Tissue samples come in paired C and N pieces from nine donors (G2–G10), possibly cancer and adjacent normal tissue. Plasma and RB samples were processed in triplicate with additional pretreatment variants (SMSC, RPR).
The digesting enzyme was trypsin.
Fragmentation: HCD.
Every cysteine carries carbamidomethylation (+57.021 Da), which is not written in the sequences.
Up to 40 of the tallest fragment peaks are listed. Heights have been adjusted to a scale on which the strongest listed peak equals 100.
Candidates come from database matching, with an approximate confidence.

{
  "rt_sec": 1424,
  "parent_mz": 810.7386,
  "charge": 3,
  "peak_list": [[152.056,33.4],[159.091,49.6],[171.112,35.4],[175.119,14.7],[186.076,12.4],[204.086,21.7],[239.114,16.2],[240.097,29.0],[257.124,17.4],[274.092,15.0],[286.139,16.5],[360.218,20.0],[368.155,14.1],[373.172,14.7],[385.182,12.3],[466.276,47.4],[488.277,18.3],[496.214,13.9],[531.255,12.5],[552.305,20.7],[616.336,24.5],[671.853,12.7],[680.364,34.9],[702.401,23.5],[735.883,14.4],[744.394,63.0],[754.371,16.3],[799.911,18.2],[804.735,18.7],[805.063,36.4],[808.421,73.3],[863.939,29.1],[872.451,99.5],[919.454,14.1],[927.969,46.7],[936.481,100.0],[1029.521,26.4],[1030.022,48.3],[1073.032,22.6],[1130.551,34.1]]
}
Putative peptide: GLN(+0.98)SWQQQQQQQQQPRPPPR
P(correct): 99%
Molecular formula: C103H160N36O33 | Error: -0.4 ppm | Matched intensity: 83% | Cleavages seen: 14 of 19 | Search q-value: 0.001 | Residues whose order the peaks leave open: G1-L2, P15-R16
Explained peaks:
ion	m/z
imm(W)	159.09
b_2	171.11
y_1	175.12
int QQ	257.12
b_3	286.14
y_6++	360.22
b_4	373.17
int QQQ	385.18
y_4	466.28
y_8++	488.28
y_9++	552.31
y_10++	616.34
y_11-NH3++	671.85
y_11++	680.36
y_6-NH3	702.40
y_12-NH3++	735.88
y_12++	744.39
y_13-NH3++	799.91
p-H2O+++	804.74
p-NH3+++	805.06
y_13++	808.42
y_14-NH3++	863.94
y_14++	872.45
y_15-NH3++	927.97
y_15++	936.48
y_16++	1029.52
y_16++ isotope	1030.02
y_17++	1073.03
y_18++	1130.55